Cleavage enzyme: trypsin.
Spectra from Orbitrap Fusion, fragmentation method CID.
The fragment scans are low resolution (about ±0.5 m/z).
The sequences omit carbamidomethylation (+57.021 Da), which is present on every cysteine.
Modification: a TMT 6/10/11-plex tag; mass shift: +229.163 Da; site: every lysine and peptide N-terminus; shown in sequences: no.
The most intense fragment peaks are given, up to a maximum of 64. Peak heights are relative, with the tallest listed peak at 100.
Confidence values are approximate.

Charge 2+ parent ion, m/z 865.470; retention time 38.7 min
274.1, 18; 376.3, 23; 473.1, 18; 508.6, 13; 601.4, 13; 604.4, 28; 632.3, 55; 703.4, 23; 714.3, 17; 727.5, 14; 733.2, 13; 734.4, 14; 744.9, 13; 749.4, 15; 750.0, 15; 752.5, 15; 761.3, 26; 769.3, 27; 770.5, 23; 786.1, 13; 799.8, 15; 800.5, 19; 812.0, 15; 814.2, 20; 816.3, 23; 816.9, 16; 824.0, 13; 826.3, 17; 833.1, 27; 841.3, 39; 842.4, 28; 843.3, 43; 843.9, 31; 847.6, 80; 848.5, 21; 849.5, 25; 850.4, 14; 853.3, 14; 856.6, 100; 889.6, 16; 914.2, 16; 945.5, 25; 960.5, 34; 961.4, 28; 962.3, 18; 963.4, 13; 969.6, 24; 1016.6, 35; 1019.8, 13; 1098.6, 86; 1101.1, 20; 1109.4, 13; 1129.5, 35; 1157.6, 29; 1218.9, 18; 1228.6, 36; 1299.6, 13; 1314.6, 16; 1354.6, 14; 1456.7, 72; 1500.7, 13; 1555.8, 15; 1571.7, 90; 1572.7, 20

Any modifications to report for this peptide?
No.

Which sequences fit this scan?
1. GETDELAALVAQQR [99%]

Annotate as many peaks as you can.
y(5) (601.4), b(4) (632.3), y(6) (714.3), a(5) (733.2), b(5) (761.3), precursor-H2O++ (856.6), b(7) (945.5), y(9) (969.6), b(8) (1016.6), y(10) (1098.6), b(9) (1129.5), b(10) (1228.6), b(11) (1299.6), y(12) (1314.6), b(13) (1555.8)

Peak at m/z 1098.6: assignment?
What appears at m/z 1098.6 is y(10), namely the last 10 residues (ELAALVAQQR), charge 1+.

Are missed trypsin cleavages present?
Count: 0.

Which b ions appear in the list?
b4, b5, b7, b8, b9, b10, b11 and b13.